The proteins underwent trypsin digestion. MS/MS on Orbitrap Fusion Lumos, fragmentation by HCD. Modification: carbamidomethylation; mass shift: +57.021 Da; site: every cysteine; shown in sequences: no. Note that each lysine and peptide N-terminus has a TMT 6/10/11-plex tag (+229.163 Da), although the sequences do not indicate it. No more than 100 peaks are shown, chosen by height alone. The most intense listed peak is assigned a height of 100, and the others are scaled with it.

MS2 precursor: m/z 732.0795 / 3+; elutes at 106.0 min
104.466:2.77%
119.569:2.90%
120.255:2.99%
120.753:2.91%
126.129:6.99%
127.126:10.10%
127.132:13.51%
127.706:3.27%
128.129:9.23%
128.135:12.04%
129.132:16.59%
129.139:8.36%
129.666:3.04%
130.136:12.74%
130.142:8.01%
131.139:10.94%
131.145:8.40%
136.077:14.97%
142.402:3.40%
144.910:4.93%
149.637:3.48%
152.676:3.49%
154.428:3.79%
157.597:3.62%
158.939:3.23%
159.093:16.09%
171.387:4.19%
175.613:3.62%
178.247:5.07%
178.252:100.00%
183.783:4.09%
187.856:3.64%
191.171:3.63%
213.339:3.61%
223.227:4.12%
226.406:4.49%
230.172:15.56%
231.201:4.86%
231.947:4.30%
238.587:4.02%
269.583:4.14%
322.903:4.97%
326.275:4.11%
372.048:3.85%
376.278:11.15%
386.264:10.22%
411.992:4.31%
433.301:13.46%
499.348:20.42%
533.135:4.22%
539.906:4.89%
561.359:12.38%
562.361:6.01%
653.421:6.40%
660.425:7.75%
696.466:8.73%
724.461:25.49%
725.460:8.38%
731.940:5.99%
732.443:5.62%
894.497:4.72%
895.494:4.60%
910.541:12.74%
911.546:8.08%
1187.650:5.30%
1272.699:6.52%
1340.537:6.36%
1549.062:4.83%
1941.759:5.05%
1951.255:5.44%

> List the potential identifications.
GVLPGAWYNISM[+15.9949]VQGK
Match confidence: 0.99

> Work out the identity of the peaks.
376.278: y1 | 433.301: y2 | 561.359: y3 | 660.425: y4 | 894.497: y6 | 386.264: b2 | 499.348: b3 | 653.421: b5 | 724.461: b6 | 910.541: b7 | 1187.650: b9 | 696.466: a6 | 136.077: Y immonium | 159.093: W immonium | 230.172: intact tag | 126.129: tag reporter | 127.126: tag reporter | 127.132: tag reporter | 128.129: tag reporter | 128.135: tag reporter | 129.132: tag reporter | 129.139: tag reporter | 130.136: tag reporter | 130.142: tag reporter | 131.139: tag reporter | 131.145: tag reporter | 562.361: y3 13C | 725.460: b6 13C | 895.494: y6 13C | 911.546: b7 13C